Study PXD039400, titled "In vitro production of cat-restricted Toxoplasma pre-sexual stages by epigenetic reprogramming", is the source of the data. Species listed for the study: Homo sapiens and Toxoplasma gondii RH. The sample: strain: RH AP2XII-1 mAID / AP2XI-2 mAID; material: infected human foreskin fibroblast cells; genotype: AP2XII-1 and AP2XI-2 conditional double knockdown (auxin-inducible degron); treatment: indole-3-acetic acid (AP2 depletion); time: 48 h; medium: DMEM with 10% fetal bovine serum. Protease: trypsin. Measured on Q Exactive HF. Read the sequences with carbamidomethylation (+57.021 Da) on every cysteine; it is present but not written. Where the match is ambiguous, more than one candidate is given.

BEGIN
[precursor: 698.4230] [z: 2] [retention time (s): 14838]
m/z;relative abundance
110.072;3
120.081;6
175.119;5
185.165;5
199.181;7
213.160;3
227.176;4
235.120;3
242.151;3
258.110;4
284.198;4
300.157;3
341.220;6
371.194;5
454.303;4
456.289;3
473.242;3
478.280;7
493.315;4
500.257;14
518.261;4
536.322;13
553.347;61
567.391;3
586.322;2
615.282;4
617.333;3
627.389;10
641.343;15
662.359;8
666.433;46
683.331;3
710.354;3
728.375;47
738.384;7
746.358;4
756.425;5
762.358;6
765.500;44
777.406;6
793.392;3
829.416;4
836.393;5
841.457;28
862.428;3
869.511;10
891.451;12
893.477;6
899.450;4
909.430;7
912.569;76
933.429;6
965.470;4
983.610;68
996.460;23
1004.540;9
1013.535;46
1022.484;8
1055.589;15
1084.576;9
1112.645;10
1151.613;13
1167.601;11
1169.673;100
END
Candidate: LLGEAFVLPPALR
Confidence: 99%
Formula: C67H110N16O16
Precursor error: +2.1 ppm
Intensity explained: 54%
From protein: DEAD box protein 1 (BN1205_040745, A0A125YJL1)
Neutral mass: 1394.831 Da
Peak annotations: 120.081: immonium F, 175.119: y1, 185.165: int VL-CO, 199.181: a2, 213.160: int VL, 227.176: b2, 258.110: int GEA, 284.198: b3, 300.157: int LGE, 371.194: int LGEA, 456.289: y4, 536.322: y5-NH3, 553.347: y5, 666.433: y6, 765.500: y7, 912.569: y8, 983.610: y9, 1112.645: y10, 1169.673: y11